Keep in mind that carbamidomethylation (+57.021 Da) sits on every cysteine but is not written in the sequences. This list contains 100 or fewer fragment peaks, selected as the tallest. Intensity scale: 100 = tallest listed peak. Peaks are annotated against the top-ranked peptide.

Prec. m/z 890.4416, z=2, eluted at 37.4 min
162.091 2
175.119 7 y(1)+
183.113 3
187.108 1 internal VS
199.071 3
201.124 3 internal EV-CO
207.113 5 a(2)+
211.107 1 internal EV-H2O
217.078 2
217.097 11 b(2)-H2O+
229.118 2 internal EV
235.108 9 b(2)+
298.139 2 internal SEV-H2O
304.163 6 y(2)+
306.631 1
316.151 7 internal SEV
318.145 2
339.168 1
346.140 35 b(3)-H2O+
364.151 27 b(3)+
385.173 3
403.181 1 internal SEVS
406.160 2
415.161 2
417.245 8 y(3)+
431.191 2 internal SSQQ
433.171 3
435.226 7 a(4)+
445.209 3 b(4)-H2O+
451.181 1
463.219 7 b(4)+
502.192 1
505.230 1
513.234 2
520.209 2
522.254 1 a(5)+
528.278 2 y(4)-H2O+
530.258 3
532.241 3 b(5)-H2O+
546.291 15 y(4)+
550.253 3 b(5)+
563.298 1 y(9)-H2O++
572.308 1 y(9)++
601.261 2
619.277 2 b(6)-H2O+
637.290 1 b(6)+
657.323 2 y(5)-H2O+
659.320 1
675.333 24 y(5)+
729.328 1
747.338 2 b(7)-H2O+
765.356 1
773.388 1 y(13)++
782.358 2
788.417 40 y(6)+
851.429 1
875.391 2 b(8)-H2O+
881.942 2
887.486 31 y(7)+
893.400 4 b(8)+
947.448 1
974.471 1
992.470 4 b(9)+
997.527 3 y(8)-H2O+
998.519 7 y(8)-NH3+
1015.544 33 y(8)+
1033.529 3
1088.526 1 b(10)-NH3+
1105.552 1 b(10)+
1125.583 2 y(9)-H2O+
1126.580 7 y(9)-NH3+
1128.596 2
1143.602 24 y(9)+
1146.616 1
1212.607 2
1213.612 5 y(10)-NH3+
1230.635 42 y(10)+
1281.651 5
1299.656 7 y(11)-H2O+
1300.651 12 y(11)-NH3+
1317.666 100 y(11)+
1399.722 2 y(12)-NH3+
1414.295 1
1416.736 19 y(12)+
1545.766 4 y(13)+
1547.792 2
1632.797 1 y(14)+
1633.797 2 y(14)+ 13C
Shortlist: {"FSEVSSQQVLEELER": "99%"}
Modifications: none
Calculated monoisotopic mass: 1778.8687 Da
Mass error: -0.0 ppm
Explained intensity: 90%
From protein: Acetophenone carboxylase gamma subunit (apc3, A0A0D8FV97)
Protein positions: 500-514
Protein's organism: Ferrimicrobium acidiphilum
Precursor neutral mass: 1778.869 Da

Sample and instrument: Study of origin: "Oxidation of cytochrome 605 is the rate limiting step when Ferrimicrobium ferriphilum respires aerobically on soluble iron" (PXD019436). Derived from Ferrimicrobium acidiphilum DSM 19497. Experimental condition: strain: DSM 19497; material: cells. Protein cleavage by trypsin. Fragmentation: HCD; instrument: Orbitrap Fusion.